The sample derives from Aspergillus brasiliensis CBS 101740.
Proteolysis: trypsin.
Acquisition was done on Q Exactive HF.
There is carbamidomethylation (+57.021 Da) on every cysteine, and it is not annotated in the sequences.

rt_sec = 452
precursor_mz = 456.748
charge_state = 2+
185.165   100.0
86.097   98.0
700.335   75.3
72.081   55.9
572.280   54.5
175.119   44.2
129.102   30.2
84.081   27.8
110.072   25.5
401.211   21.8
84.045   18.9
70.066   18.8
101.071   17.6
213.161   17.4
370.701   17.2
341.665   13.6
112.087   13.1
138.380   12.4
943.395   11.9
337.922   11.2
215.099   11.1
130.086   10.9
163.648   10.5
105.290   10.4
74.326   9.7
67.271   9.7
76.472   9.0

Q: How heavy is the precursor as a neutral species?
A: 911.481 Da. Working: subtract the proton mass 1.00728 from the m/z, then multiply by 2.

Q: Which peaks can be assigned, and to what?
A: 175.119 [y1 +R]; 401.211 [y3 +PE]; 572.280 [y5 +GN]; 700.335 [y6 +Q]; 213.161 [b2 +VL]; 341.665 [y6-H2O++]; 185.165 [a2]; 70.066 [imm P]; 72.081 [imm V]; 84.045 [imm E-H2O]; 86.097 [imm L/I]; 101.071 [imm Q]; 112.087 [imm R-NH3]

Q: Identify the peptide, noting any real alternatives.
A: VLQGNPER
Match confidence: 95%

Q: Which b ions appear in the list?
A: b2.